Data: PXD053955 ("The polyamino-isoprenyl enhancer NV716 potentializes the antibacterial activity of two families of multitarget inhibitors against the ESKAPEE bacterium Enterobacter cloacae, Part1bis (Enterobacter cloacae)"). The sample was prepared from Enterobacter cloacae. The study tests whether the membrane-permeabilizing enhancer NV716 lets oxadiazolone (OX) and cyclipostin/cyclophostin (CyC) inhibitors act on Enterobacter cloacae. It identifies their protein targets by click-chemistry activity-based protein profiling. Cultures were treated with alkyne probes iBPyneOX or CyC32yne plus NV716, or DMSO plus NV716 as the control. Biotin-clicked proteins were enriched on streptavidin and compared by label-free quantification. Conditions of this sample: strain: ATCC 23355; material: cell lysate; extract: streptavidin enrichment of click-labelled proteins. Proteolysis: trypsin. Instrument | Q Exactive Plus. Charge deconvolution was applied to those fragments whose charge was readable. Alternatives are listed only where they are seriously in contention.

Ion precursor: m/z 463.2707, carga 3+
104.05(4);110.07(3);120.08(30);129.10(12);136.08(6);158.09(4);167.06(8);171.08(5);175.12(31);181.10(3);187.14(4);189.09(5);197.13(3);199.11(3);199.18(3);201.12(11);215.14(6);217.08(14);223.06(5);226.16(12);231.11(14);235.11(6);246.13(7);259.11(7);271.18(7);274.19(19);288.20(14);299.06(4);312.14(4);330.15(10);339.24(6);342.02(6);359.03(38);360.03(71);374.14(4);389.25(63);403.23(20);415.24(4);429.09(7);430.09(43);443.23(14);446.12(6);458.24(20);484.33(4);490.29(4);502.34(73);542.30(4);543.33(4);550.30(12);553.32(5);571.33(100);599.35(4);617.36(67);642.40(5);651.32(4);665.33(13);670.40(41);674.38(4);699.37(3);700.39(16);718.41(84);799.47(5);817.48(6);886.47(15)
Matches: {"KPTMLVTDLTLR": "near certain, 99%"}
Formula: C61H110N16O18S | Calculated mass: 1386.7905 Da | Observed mass: 1386.790 Da | Residues whose order the peaks leave open: K1-P2, T3-M4
Fragment assignments: 571.33: b5 | 718.41: y6 | 502.34: y4 | 617.36: y5 | 389.25: y3 | 670.40: b6 | 175.12: y1 | 458.24: b4 | 700.39: y6-H2O | 886.47: b8 | 443.23: internal PTML | 217.08: internal TD | 288.20: y2 | 226.16: b2 | 201.12: internal VT | 330.15: internal PTM | 271.18: y2-NH3 | 817.48: y7 | 215.14: internal LT | 189.09: internal TD-CO | 799.47: y7-H2O | 553.32: b5-H2O | 642.40: a6 | 312.14: internal PTM-H2O | 599.35: y5-H2O | 104.05: imm. M | 158.09: y1-NH3 | 187.14: internal LT-CO | 542.30: internal PTMLV | 484.33: y4-H2O | 543.33: a5 | 199.11: internal PT | 181.10: internal PT-H2O | 197.13: internal LT-H2O